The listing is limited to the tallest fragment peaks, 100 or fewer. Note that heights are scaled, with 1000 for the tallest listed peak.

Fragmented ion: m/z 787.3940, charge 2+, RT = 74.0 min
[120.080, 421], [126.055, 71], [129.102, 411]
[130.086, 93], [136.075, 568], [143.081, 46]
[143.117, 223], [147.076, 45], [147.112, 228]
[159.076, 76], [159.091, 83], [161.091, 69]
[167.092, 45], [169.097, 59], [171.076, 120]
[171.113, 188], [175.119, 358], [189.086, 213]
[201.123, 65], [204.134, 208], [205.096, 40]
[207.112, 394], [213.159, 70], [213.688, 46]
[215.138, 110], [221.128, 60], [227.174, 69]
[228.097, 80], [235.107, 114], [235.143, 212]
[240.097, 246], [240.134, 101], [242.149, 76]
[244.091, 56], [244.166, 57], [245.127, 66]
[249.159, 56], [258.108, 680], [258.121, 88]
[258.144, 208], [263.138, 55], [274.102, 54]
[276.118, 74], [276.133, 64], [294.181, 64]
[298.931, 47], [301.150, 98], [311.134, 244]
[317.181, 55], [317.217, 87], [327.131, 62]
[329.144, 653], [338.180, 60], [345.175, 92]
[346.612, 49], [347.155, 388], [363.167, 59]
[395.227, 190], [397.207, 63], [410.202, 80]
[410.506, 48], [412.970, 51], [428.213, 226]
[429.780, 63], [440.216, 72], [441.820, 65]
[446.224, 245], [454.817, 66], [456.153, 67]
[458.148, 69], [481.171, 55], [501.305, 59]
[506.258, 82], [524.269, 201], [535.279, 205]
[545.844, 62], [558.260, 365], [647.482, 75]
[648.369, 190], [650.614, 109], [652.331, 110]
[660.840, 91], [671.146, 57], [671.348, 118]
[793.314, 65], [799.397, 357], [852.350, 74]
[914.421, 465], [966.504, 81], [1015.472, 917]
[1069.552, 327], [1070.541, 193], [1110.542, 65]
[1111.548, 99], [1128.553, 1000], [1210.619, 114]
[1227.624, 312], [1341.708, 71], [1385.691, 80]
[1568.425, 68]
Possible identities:
* TSSAVLTDFQETFK	0.99
Formula: C70H108N16O25
Calculated monoisotopic mass: 1572.7672 Da
Explained intensity: 55%
Bonds covered: 12 of 13
Observed mass: 1572.773 Da
Cleavage: one end was not made by the enzyme
Residues whose order the peaks leave open: T1-S2
Assignments:
y9	1128.553
y8	1015.472
b3-18	258.108
b4-18	329.144
y7	914.421
imm. F	120.080
y1-18	129.102
b4	347.155
y6	799.397
y10	1227.624
b5	446.224
y1	147.112
b5-18	428.213
internal-AV-28	143.117
b2	189.086
internal-SAV	258.144
y4	524.269
y3	395.227
internal-AV	171.113
b2-18	171.076
internal-LT	215.138
y5	652.331
internal-SAV-18	240.134
y1-17	130.086
internal-SSAV	345.175
y4-18	506.258
y12	1385.691
internal-SA	159.076
b3	276.118
internal-VL	213.159
a2	161.091
y9-18	1110.542
y2	294.181
internal-FQ	276.133

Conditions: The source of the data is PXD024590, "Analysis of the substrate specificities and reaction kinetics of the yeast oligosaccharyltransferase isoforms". Species of origin: Saccharomyces cerevisiae. The study compares the two isoforms of the yeast oligosaccharyltransferase complex, containing either Ost3p or Ost6p, purified from engineered strains that express only one isoform. Mass spectrometry of the purified complexes measured glycosylation site occupancy (after EndoH treatment) and site-specific glycan profiles on the complex glycoproteins Stt3p, Wbp1p and Ost1p. Kinetic assays with synthetic peptides and lipid-linked oligosaccharides were done separately by UPLC. Conditions of this sample: strain: BY4742 derivative; material: purified oligosaccharyltransferase complex; genotype: OST3 complex only (ost6 deletion, OST3 overexpression, OST4-1D4 tag); extract: tryptic peptides, EndoH deglycosylated. Digestion protease: trypsin. The peptide ions were fragmented by HCD; the mass spectrometer was Q Exactive.